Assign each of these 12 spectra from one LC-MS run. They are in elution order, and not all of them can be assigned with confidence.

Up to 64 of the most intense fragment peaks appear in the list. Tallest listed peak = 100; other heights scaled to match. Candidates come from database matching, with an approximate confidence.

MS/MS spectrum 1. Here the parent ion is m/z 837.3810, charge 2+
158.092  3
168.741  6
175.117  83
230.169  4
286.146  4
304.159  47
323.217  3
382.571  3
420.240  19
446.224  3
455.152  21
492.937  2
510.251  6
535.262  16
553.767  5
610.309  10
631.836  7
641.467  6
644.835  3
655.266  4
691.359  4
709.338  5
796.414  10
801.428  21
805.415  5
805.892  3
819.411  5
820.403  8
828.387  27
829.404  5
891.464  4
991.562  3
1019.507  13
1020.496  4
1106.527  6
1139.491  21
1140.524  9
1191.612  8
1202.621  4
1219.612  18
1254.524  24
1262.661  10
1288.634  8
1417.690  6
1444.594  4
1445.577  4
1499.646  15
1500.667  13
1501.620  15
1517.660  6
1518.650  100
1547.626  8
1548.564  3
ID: [+304.2071]-DDREAQSIC[+47.9847]ER
Certainty: good
Molecular formula: C58[13C]7H109N19[15N]2O28S | Calculated monoisotopic mass: 1672.7647 Da | Intensity explained: 52% | Residues whose order the peaks leave open: none
Peak identities: 158.092 = y1-NH3, 175.117 = y1, 286.146 = y2-H2O, 304.159 = y2, 420.240 = b1, 446.224 = b5²⁺, 455.152 = y3, 510.251 = b6²⁺, 535.262 = b2, 553.767 = b7²⁺, 610.309 = b8²⁺, 655.266 = y5, 691.359 = b3, 820.403 = b4, 1019.507 = b6, 1106.527 = b7, 1139.491 = y9, 1191.612 = a8, 1219.612 = b8, 1254.524 = y10, 1499.646 = b10

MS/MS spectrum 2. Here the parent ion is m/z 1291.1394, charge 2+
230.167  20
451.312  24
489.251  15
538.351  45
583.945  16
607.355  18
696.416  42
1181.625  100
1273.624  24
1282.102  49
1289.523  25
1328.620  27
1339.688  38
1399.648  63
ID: [+304.2071]-SSQGSSSSTQSAPSETASASK[+304.2071] selected as M+1
Certainty: good
Molecular formula: C91[13C]14H176N26[15N]4O44 | Calculated monoisotopic mass: 2579.2808 Da | Intensity explained: 67% | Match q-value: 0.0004 | Species: Homo sapiens | Residues whose order the peaks leave open: S1-Q10, P13-A17, S18-A19
Peak identities: 451.312 = y1, 538.351 = y2, 696.416 = y4, 1181.625 = y9, 1328.620 = b11, 1339.688 = y11, 1399.648 = b12

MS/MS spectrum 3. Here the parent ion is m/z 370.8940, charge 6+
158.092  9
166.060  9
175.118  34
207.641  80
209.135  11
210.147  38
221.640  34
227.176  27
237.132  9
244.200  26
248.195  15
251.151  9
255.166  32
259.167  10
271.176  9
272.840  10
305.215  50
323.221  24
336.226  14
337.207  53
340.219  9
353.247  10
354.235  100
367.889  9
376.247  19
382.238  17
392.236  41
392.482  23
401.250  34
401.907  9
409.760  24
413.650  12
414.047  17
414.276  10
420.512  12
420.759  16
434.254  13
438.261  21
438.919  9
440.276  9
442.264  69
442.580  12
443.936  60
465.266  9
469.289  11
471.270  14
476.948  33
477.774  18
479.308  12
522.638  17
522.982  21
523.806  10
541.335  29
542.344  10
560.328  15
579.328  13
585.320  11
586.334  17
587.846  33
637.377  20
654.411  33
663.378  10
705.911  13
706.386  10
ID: [+304.2071]-HVLHVQLNRPNK[+304.2071]R selected as M+1
Certainty: good
Molecular formula: C86[13C]14H169N29[15N]4O23 | Calculated monoisotopic mass: 2218.3420 Da | Intensity explained: 30% | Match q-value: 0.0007 | Species: Homo sapiens | Residues whose order the peaks leave open: H4-V5, L7-R9, P10-K12
Peak identities: 158.092 = y1-NH3, 175.118 = y1, 221.640 = b1²⁺, 271.176 = b2²⁺, 305.215 = tag ion, 367.889 = prec-NH3⁶⁺, 401.250 = y7³⁺, 409.760 = y4²⁺, 414.276 = a1, 442.264 = b1, 443.936 = y8³⁺, 522.638 = y10³⁺, 541.335 = b2, 654.411 = b3

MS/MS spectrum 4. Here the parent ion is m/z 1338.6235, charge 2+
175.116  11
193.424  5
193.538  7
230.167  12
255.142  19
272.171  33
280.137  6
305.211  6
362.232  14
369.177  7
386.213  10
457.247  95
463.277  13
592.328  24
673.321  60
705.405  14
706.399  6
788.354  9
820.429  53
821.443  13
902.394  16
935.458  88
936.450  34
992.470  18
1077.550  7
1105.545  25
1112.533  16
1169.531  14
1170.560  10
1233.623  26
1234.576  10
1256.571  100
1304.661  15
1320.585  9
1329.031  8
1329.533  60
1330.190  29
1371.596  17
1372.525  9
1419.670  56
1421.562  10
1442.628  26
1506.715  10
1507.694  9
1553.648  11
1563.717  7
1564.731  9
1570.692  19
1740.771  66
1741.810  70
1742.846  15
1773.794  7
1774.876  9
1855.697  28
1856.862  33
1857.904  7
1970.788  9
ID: [+304.2071]-GTELDDGIQADSGPINDTDANPR selected as M+1
Certainty: firm
Molecular formula: C103[13C]7H176N30[15N]2O45 | Calculated monoisotopic mass: 2674.2643 Da | Intensity explained: 68% | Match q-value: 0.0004 | Residues whose order the peaks leave open: P14-I15, T18-D19
Peak identities: 175.116 = y1, 255.142 = y2-NH3, 272.171 = y2, 305.211 = tag ion, 362.232 = b1, 386.213 = y3, 457.247 = y4, 463.277 = b2, 592.328 = b3, 673.321 = y6, 705.405 = b4, 788.354 = y7, 820.429 = b5, 902.394 = y8, 935.458 = b6, 992.470 = b7, 1105.545 = b8, 1112.533 = y10, 1169.531 = y11, 1233.623 = b9, 1256.571 = y12, 1304.661 = b10, 1371.596 = y13, 1419.670 = b11, 1442.628 = y14, 1506.715 = b12, 1553.648 = y15-NH3, 1563.717 = b13, 1564.731 = b13 isotope, 1570.692 = y15, 1740.771 = y17

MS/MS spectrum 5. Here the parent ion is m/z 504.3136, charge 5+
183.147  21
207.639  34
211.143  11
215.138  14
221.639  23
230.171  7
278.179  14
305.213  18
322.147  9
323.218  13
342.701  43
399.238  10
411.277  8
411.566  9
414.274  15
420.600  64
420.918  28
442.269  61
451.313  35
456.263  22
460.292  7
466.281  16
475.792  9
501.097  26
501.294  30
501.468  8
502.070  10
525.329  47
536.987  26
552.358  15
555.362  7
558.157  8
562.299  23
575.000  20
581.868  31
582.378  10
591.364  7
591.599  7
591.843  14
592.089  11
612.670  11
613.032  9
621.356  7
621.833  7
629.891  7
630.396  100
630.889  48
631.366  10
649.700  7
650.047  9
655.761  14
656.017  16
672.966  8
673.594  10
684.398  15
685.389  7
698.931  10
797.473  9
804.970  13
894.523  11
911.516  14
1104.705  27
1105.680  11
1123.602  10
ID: no peptide assigned

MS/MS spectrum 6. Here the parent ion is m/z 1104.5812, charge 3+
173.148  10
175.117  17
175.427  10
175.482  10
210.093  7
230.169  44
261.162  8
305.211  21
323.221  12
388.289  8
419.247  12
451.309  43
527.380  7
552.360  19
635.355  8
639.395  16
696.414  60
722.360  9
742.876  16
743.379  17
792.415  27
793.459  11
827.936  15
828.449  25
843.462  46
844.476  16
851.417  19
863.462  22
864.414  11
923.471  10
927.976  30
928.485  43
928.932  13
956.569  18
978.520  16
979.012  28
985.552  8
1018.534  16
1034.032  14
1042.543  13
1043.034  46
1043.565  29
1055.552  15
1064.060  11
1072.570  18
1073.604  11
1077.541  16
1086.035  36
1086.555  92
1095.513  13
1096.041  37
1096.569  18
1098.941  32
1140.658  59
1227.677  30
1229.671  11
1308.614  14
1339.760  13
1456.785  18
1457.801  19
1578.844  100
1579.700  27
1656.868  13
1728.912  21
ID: [+304.2071]-NSESESNK[+304.2071]VAAETQSPSLFGSTK[+304.2071] selected as M+1
Certainty: firm
Molecular formula: C123[13C]21H235N31[15N]6O50 | Calculated monoisotopic mass: 3309.7510 Da | Intensity explained: 43% | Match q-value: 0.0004 | Species: Homo sapiens | Residues whose order the peaks leave open: S2-S4, S6-K8, P16-S17, L18-F19
Peak identities: 305.211 = tag ion, 419.247 = b1, 451.309 = y1, 552.360 = y2, 639.395 = y3, 696.414 = y4, 722.360 = b4, 742.876 = b8²⁺, 743.379 = b8²⁺ isotope, 792.415 = b9²⁺, 827.936 = b10²⁺, 851.417 = b5, 863.462 = b11²⁺, 927.976 = b12²⁺, 928.485 = b12²⁺ isotope, 956.569 = y6, 978.520 = b13²⁺, 979.012 = b13²⁺ isotope, 1034.032 = b14-NH3²⁺, 1042.543 = b14²⁺, 1077.541 = b15-NH3²⁺, 1086.035 = b15²⁺, 1140.658 = y8, 1227.677 = y9, 1456.785 = y11, 1656.868 = y13

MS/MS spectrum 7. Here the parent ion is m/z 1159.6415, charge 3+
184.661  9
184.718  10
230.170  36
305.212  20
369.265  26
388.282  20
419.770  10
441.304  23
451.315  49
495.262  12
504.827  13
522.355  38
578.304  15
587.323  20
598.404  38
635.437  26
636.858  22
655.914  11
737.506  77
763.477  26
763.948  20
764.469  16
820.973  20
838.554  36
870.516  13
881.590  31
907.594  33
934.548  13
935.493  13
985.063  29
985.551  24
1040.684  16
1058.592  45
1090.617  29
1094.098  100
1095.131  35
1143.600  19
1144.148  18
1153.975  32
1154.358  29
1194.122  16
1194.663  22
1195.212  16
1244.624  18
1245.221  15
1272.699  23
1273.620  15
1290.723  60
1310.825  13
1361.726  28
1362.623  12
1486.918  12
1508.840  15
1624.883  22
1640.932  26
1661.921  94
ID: [+304.2071]-K[+304.2071]TC[+47.9847]TTVAFTQVNSEDK[+304.2071]GALAK[+304.2071]
Certainty: good
Molecular formula: C126[13C]28H258N30[15N]8O48S | Calculated monoisotopic mass: 3475.9339 Da | Intensity explained: 56% | Species: Homo sapiens | Residues whose order the peaks leave open: C3-T4, T5-V6, S13-E14, K16-A18
Peak identities: 305.212 = tag ion, 369.265 = b1²⁺, 451.315 = y1, 522.355 = y2, 587.323 = b5-H2O²⁺, 598.404 = y6²⁺, 635.437 = y3, 636.858 = b6-H2O²⁺, 655.914 = y7²⁺, 737.506 = b1, 763.948 = y9²⁺, 820.973 = y10²⁺, 838.554 = b2, 870.516 = y11²⁺, 934.548 = y12²⁺, 985.063 = y13²⁺, 1058.592 = y14²⁺, 1090.617 = b4, 1094.098 = y15²⁺, 1153.975 = prec-NH3³⁺, 1272.699 = b6-H2O, 1290.723 = b6, 1310.825 = y7, 1361.726 = y20-H2O²⁺, 1508.840 = b8, 1640.932 = y10

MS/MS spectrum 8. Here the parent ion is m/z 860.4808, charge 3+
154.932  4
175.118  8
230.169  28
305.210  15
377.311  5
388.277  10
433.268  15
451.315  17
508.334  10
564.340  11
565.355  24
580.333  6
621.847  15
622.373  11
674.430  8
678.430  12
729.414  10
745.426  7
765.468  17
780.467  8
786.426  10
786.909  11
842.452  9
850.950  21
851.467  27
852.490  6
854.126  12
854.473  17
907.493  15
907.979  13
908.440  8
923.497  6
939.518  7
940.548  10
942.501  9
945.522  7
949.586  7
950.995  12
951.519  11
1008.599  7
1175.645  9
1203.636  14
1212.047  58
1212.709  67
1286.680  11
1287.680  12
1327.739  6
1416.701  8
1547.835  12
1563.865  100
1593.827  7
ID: [+304.2071]-FK[+304.2071]NEDLTDELSLNK[+304.2071] selected as M+1
Certainty: firm
Molecular formula: C96[13C]21H191N21[15N]6O36 | Calculated monoisotopic mass: 2577.4472 Da | Intensity explained: 26% | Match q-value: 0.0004 | Species: Homo sapiens | Residues whose order the peaks leave open: F1-E4, L6-D8
Peak identities: 305.210 = tag ion, 451.315 = y1, 564.340 = b4²⁺, 565.355 = y2, 621.847 = b5²⁺, 678.430 = y3, 765.468 = y4, 786.426 = b8²⁺, 842.452 = b9-NH3²⁺, 850.950 = b9²⁺, 854.473 = prec-NH3³⁺, 907.493 = b10²⁺, 942.501 = b11-NH3²⁺, 950.995 = b11²⁺

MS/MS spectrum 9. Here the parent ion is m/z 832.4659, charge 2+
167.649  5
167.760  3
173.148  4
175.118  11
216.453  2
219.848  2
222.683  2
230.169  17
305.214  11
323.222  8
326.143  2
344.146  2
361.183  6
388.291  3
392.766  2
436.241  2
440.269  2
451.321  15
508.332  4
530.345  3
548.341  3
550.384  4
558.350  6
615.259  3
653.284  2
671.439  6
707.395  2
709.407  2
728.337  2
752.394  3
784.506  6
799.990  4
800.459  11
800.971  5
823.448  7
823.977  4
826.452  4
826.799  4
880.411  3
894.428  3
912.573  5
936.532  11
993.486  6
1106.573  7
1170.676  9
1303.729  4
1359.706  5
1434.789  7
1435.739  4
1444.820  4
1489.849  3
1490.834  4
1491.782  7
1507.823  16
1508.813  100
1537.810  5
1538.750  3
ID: [+304.2071]-PGVLIQVYEGER
Certainty: good
Molecular formula: C69[13C]7H123N17[15N]2O22 | Calculated monoisotopic mass: 1662.9266 Da | Intensity explained: 22% | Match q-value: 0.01 | Residues whose order the peaks leave open: P1-V3, Y8-E9, G10-E11
Peak identities: 175.118 = y1, 305.214 = tag ion, 361.183 = y3, 558.350 = b3, 653.284 = y5, 671.439 = b4, 784.506 = b5, 823.448 = prec-H2O²⁺, 880.411 = y7, 912.573 = b6, 993.486 = y8, 1106.573 = y9, 1303.729 = b9, 1489.849 = b11

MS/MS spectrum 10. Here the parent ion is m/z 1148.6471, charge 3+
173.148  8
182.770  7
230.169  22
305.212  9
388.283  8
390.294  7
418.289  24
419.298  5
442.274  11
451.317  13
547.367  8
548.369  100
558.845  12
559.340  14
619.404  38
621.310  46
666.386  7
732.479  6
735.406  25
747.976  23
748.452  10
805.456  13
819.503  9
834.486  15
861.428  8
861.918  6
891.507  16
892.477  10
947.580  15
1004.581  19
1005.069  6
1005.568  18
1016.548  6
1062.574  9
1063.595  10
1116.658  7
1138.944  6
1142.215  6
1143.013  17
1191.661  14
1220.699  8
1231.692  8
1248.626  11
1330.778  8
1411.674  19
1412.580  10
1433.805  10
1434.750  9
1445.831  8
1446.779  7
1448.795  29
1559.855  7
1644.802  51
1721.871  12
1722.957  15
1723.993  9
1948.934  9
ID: [+304.2071]-ISTEVGITNVDLSTVDK[+304.2071]DQSIAPK[+304.2071] selected as M+1
Certainty: tentative
Runners-up: [+304.2071]-ISTEVGITN[+0.9840]VDLSTVDK[+304.2071]DQSIAPK[+304.2071] (speculative)
Peak identities, taking the likeliest candidate: 305.212 = tag ion, 451.317 = y1, 548.369 = y2, 619.404 = y3, 748.452 = int(TVDK[+304.2071]), 834.486 = b5, 891.507 = b6, 947.580 = y6, 1004.581 = b7

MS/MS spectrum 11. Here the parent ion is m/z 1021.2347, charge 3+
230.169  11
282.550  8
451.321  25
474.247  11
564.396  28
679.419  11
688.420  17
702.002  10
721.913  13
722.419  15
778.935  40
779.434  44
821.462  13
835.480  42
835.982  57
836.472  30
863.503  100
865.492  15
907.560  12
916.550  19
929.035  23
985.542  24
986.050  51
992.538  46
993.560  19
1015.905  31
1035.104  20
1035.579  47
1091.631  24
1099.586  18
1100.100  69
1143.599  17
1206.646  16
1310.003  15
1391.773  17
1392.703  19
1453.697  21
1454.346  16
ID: [+304.2071]-TIK[+304.2071]EYAQ[+0.9840]NIWNVEPSDLK[+304.2071]
Certainty: fair
Runners-up: [+304.2071]-TIK[+304.2071]EYAQN[+0.9840]IWNVEPSDLK[+304.2071] (speculative)
Same sequence; the site is what is uncertain.
Species: Homo sapiens
Peak identities, taking the likeliest candidate: 451.321 = y1, 564.396 = y2, 679.419 = y3, 722.419 = b7²⁺, 779.434 = b8²⁺, 835.982 = b9²⁺, 863.503 = y5, 929.035 = b10²⁺, 986.050 = b11²⁺, 1035.579 = b12²⁺, 1091.631 = y7, 1100.100 = b13²⁺, 1391.773 = y9

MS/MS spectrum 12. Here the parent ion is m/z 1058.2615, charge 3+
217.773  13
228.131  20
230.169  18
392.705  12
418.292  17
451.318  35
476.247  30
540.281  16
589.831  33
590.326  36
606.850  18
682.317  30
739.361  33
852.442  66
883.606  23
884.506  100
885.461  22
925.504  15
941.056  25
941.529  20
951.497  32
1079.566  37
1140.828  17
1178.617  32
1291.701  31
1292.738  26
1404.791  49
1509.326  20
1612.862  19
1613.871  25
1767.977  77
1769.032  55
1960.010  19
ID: [+304.2071]-DFDGLVQVIIPQDESAASVK[+304.2071]K[+304.2071] selected as M+1
Certainty: good
Molecular formula: C124[13C]21H238N28[15N]6O43 | Calculated monoisotopic mass: 3170.8009 Da | Intensity explained: 59% | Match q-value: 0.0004 | Species: Homo sapiens | Residues whose order the peaks leave open: D1-G4, P11-V19
Peak identities: 228.131 = int(VQ), 451.318 = y1, 739.361 = b4, 852.442 = b5, 883.606 = y2, 884.506 = y11²⁺, 941.056 = y12²⁺, 951.497 = b6, 1079.566 = b7, 1178.617 = b8, 1291.701 = b9, 1404.791 = b10, 1612.862 = b12-NH3, 1613.871 = b12-NH3 isotope, 1767.977 = y11

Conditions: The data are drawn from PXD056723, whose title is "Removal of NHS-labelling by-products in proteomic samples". Species listed for the study: Homo sapiens and Bos taurus. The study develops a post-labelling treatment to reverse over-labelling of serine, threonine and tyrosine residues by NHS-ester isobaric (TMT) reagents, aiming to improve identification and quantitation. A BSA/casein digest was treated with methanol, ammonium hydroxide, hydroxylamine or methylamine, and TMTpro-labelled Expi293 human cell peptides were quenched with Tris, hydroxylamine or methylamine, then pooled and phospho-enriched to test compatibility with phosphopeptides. The proteins were cleaved with trypsin. Instrument used: Orbitrap Ascend. Fragmentation used: HCD.